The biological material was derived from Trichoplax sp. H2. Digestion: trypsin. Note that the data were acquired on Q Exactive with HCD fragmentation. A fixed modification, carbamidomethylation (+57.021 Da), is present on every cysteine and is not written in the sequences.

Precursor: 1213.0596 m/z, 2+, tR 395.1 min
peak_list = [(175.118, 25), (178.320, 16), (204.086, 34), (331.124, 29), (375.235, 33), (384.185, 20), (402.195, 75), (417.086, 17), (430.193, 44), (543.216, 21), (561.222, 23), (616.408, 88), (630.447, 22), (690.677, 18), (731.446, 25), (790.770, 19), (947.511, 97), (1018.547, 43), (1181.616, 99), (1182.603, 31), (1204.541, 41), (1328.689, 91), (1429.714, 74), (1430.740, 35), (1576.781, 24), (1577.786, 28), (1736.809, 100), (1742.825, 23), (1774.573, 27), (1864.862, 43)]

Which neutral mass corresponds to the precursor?
2424.105 Da, found by subtracting 1.00728 from the m/z and multiplying the difference by 2.

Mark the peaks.
175.118,y(1)
375.235,y(3)
616.408,y(5)
731.446,y(6)
947.511,y(8)
1018.547,y(9)
1181.616,y(10)
1328.689,y(11)
1429.714,y(12)
1576.781,y(13)
1736.809,y(14)
1864.862,y(15)
331.124,b(4)
430.193,b(5)
543.216,b(6)-H2O
402.195,a(5)
1204.541,prec-NH3²⁺
1577.786,y(13) 13C

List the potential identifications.
AGSDVMQCFTFYASEDKLTVR
Estimated confidence: confident, 99%

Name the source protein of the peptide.
Hcy-binding domain-containing protein (TRIADDRAFT_63717, B3RR63, Trichoplax adhaerens), residues 57 to 77.

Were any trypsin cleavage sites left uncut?
It contains 1, located after K17.

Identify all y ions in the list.
y1, y3, y5, y6, y8, y9, y10, y11, y12, y13, y14 and y15.

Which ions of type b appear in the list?
b4 and b5.